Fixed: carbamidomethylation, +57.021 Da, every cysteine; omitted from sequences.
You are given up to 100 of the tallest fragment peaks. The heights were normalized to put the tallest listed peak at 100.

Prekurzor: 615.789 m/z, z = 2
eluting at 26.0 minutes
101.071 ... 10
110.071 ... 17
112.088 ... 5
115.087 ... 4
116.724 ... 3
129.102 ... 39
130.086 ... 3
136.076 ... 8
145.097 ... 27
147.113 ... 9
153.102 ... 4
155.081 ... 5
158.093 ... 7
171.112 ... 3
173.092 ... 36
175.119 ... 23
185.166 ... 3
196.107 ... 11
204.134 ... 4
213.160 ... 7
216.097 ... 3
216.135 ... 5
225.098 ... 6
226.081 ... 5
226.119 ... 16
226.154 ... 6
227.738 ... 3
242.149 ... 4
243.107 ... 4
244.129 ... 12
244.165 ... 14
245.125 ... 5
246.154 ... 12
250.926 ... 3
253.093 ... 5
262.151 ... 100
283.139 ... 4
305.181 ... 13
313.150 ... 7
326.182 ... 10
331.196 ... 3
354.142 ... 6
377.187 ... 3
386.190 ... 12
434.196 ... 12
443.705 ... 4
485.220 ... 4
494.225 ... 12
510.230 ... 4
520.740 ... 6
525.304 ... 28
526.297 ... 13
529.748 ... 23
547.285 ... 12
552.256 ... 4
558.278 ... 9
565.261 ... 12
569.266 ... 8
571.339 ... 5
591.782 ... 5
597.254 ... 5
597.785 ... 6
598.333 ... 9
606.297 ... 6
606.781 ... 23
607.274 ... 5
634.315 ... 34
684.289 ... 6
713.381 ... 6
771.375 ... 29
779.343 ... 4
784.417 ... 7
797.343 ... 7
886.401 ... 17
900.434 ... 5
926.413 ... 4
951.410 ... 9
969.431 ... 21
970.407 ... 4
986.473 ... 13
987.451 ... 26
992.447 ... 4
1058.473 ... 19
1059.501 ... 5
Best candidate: TAATDHSLGDSR (near certain, 99%)
PTMs: none
Chemical formula: C48H79N17O21
Bond coverage: 10 of 11
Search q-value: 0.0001
Neutral mass: 1229.563 Da
Ions assigned: Imm-H 110.071, Imm-R-NH3 112.088, a2 145.097, b2-H2O 155.081, y1-NH3 158.093, int(LG) 171.112, b2 173.092, y1 175.119, a3 216.135, int(HS) 225.098, b3-H2O 226.119, b3 244.129, y2-NH3 245.125, int(DH) 253.093, y2 262.151, int(TDH) 354.142, y7-H2O++ 377.187, y7++ 386.190, y4 434.196, y8++ 443.705, b10++ 485.220, y9++ 494.225, y10-H2O++ 520.740, y10++ 529.748, y5 547.285, y11++ 565.261, a6 569.266, b6 597.254, precursor-H2O++ 606.781, precursor-NH3++ 607.274, y6 634.315, b7 684.289, y7 771.375, y8 886.401, b10-H2O 951.410, b10 969.431, y9-NH3 970.407, y9 987.451, y10 1058.473

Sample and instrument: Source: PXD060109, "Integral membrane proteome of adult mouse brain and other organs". Species sampled: Mus musculus. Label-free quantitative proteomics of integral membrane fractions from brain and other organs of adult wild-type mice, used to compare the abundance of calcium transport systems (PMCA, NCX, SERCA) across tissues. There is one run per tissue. Sample details: genotype: wild type; material: intestine; extract: integral membrane fraction (carbonate-extracted); time: adult. The peptides result from digestion with trypsin.